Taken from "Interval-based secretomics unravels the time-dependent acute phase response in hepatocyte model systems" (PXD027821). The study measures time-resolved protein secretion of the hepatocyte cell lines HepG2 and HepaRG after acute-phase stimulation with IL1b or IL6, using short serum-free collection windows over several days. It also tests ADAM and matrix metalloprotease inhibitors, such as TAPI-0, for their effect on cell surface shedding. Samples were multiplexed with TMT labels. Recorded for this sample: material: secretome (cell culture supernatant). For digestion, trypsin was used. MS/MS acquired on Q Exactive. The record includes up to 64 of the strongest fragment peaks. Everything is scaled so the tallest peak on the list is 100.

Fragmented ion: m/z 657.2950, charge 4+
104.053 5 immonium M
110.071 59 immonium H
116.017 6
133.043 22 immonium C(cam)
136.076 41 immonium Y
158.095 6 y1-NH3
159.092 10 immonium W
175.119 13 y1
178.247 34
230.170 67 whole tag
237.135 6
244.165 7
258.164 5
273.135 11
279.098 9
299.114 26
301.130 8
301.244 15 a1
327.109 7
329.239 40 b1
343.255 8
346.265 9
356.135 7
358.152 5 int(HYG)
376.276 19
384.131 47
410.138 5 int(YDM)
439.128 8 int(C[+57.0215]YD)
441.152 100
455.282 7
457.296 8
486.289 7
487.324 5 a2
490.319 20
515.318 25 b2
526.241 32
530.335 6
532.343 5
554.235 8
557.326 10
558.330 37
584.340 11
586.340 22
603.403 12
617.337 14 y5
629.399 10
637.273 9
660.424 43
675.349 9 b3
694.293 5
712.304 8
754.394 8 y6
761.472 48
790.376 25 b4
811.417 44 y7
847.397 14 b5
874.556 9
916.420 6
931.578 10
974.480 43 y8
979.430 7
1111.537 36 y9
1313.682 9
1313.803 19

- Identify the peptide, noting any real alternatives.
    [+229.1629]-VWC[+57.0215]DGC[+57.0215]YDMVHYGHSNQLR	99%